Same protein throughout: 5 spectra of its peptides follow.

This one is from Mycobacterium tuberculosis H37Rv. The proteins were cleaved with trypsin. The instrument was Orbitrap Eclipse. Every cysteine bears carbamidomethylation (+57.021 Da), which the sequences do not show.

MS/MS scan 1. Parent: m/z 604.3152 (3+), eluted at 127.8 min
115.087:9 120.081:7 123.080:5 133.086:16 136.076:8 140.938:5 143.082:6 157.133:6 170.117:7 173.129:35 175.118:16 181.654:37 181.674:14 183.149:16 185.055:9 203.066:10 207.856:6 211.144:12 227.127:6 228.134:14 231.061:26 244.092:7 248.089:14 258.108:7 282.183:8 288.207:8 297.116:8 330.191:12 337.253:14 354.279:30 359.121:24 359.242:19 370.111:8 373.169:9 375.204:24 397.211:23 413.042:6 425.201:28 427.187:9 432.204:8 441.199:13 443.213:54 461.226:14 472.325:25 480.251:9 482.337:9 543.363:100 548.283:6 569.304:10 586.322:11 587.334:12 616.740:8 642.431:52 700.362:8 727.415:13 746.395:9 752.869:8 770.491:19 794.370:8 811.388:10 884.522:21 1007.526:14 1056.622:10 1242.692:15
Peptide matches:
  DDQPLADTANQVALAIR, 99%
Fragment matches: y1 (175.118), y2 (288.207), y3 (359.242), y4 (472.325), y5 (543.363), y6 (642.431), y7 (770.491), y8 (884.522), y10 (1056.622), y11^2 (586.322), y12 (1242.692), b2 (231.061), b3 (359.121), a2 (203.066), int PLA (282.183), int PLAD (397.211)

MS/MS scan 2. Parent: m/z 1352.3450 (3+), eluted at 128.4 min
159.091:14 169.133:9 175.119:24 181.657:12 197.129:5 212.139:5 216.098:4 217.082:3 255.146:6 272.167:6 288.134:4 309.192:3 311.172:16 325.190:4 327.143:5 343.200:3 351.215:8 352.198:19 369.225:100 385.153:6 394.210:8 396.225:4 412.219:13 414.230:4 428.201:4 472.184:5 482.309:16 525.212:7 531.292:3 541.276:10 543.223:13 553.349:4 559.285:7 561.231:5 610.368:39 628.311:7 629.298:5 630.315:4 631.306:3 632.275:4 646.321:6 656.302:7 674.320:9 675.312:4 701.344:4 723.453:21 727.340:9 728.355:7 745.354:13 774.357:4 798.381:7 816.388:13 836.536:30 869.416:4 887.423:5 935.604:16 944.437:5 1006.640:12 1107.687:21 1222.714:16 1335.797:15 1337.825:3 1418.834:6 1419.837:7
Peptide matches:
  DTWSALAAAGLDSVPVNTFSYYDQM(+15.99)LDTAVLLGALPPR, 99%
Fragment matches: y1 (175.119), y3 (369.225), y4 (482.309), y5 (553.349), y6 (610.368), y7 (723.453), y8 (836.536), y9 (935.604), y10 (1006.640), y11 (1107.687), y12 (1222.714), y13 (1335.797), b2 (217.082), b5 (561.231), b6 (674.320), b7 (745.354), b8 (816.388), b9 (887.423), y2-17 (255.146), y3-18 (351.215), y3-17 (352.198), y14-64 (1418.834), b3-18 (385.153), b4-18 (472.184), b5-18 (543.223), b6-18 (656.302), b7-18 (727.340), b8-18 (798.381), b9-18 (869.416), a6 (646.321), int VP-28 (169.133), int VP (197.129), int NT (216.098), int TW (288.134), int PVN (311.172), int SALA (343.200), int PVNT (412.219), int PVNTF (559.285), Imm-W (159.091), y14-64 isotope (1419.837)

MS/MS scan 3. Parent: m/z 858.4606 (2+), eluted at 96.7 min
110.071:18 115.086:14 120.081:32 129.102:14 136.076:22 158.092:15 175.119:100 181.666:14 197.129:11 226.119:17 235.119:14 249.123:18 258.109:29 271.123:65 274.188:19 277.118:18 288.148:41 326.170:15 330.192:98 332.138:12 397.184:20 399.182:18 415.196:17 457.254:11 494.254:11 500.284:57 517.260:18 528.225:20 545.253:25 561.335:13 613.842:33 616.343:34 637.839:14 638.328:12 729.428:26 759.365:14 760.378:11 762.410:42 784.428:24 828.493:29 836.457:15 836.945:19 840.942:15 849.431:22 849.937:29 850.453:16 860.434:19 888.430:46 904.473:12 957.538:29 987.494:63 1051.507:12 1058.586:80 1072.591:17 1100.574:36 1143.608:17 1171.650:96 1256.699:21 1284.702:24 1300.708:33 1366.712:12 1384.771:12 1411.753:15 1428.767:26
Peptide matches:
  MRQEITEVIALQER, 99%
Fragment matches: y1 (175.119), y5 (616.343), y6 (729.428), y7 (828.493), y8 (957.538), y9 (1058.586), y10 (1171.650), y11 (1300.708), y12 (1428.767), b2 (288.148), b4 (545.253), b7 (888.430), b8 (987.494), b8^2 (494.254), b9 (1100.574), b11 (1284.702), y1-17 (158.092), y3-17 (415.196), y12-17 (1411.753), y13-17^2 (784.428), b2-17 (271.123), b3-17 (399.182), b4-17 (528.225), b13-18^2 (762.410), a7 (860.434), a11 (1256.699), precursor-17^2 (849.937), int QE (258.109)

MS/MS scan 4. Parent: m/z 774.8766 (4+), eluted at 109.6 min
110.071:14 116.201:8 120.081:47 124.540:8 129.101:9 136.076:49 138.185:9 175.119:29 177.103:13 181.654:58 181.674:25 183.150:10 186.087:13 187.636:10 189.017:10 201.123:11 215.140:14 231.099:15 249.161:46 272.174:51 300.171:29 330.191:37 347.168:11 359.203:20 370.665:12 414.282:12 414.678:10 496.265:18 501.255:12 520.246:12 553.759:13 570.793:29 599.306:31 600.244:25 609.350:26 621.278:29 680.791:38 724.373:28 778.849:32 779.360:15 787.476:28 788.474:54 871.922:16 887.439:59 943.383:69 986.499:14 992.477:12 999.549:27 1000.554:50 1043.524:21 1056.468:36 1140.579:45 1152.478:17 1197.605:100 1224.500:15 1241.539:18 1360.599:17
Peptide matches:
  SHM(+15.99)EVLDDLNAIGFANGVGPGVYDIHSPR, 99%
Fragment matches: y1 (175.119), y2 (272.174), y3 (359.203), y4 (496.265), y5 (609.350), y6 (724.373), y7 (887.439), y8 (986.499), y9 (1043.524), y10 (1140.579), y10^2 (570.793), y11 (1197.605), y11^2 (599.306), y17^2 (871.922), b5 (600.244), b7^2 (414.678), b8 (943.383), b9 (1056.468), b11 (1241.539), b11^2 (621.278), b11-17 (1224.500), int NA (186.087), Imm-H (110.071), Imm-F (120.081), Imm-Y (136.076)

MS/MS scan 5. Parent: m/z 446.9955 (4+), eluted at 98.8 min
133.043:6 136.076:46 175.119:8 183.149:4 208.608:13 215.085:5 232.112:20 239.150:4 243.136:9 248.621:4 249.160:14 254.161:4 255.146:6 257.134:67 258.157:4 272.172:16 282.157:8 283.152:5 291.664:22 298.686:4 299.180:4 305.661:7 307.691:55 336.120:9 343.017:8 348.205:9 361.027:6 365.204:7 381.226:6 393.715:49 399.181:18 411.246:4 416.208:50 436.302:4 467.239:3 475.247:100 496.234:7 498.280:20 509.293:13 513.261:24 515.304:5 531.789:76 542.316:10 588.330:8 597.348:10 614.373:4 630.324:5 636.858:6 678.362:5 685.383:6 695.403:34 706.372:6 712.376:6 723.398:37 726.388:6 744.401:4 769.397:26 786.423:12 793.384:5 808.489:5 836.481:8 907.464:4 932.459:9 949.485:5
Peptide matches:
  CVRPPILYGDVSRPR, 99%
Fragment matches: y1 (175.119), y2 (272.172), y4 (515.304), y4^2 (258.157), y5 (614.373), y5^2 (307.691), y6^2 (365.204), y7 (786.423), y7^2 (393.715), y8 (949.485), y8^2 (475.247), y9^2 (531.789), y10^2 (588.330), y11^2 (636.858), y12^2 (685.383), y13^3 (509.293), y14^3 (542.316), b3 (416.208), b3^2 (208.608), b4 (513.261), b4^2 (257.134), b5^2 (305.661), b6 (723.398), b7 (836.481), y2-18 (254.161), y2-17 (255.146), y3-17 (411.246), y4-17 (498.280), y5-17 (597.348), y5-18^2 (298.686), y5-17^2 (299.180), y6-17 (712.376), y7-17 (769.397), y8-17 (932.459), b3-17 (399.181), b4-17 (496.234), b4-17^2 (248.621), b6-17 (706.372), a1 (133.043), a2 (232.112), a6 (695.403), a7 (808.489), int YGD (336.120), Imm-Y (136.076)

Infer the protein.
5-methyltetrahydropteroyltriglutamate--homocysteine methyltransferase (metE, P9WK07).

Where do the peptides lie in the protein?
DTWSALAAAGLDSVPVNTFSYYDQMLDTAVLLGALPPR (53-90), MRQEITEVIALQER (467-480), CVRPPILYGDVSRPR (522-536), DDQPLADTANQVALAIR (572-588), SHMEVLDDLNAIGFANGVGPGVYDIHSPR (675-703).

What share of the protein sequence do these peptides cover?
Residue count: 113 covered of 759 total (15%).